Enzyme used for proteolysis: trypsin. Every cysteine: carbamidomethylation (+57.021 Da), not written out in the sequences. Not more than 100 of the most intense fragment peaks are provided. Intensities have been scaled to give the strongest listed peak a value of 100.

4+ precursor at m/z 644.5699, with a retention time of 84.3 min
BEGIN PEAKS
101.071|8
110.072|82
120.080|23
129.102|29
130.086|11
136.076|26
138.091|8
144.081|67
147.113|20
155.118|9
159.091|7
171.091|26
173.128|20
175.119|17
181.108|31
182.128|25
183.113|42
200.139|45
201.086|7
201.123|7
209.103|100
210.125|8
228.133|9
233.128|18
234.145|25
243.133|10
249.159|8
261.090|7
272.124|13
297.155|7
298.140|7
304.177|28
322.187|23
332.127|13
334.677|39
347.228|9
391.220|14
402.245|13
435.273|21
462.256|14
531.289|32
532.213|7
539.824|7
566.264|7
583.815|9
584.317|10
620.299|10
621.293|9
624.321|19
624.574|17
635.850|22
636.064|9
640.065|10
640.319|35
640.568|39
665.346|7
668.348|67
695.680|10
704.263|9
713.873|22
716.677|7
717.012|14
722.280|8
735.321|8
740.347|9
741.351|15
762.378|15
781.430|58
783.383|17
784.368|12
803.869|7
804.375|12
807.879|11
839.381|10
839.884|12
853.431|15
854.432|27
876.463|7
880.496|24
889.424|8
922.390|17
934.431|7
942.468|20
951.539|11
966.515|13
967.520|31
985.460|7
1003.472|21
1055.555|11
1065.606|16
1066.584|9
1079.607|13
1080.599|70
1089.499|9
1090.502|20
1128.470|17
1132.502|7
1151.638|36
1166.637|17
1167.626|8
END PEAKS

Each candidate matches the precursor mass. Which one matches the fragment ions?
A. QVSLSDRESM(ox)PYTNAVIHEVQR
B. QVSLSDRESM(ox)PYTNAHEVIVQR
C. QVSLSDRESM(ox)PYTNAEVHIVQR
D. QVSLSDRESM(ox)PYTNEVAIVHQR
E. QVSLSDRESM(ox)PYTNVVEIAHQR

QVSLSDRESM(ox)PYTNAVIHEVQR, choice A.

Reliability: 99%
Interpreted peaks: 101.07 = a1, 110.07 = imm(H), 136.08 = imm(Y), 175.12 = y1, 200.14 = a2, 210.13 = b2-H2O, 228.13 = b2, 297.16 = b3-H2O, 298.14 = b3-NH3, 332.13 = internal-SM(ox)P, 334.68 = y5++, 391.22 = y6++, 402.25 = y3, 531.29 = y4, 566.26 = b10-H2O++, 583.82 = y10++, 584.32 = y10++ M+1, 640.07 = precursor-H2O++++, 640.32 = precursor-NH3++++, 640.57 = precursor-NH3++++ M+1, 665.35 = y11++, 668.35 = y5, 713.87 = y12++, 716.68 = y18+++, 717.01 = y18+++ M+1, 781.43 = y6, 783.38 = y20+++, 803.87 = b14-H2O++, 804.38 = b14-H2O++ M+1, 839.38 = b15-H2O++, 839.88 = b15-NH3++, 880.50 = y7, 951.54 = y8, 985.46 = b9-NH3, 1132.50 = b10-NH3, 1166.64 = y10
Looks chimeric with: HALIIYDDLSK [z=2] - 147.11 = y1, 209.10 = b2, 234.15 = y2, 322.19 = b3, 347.23 = y3, 435.27 = b4, 462.26 = y4, 740.35 = y6, 853.43 = y7, 966.52 = y8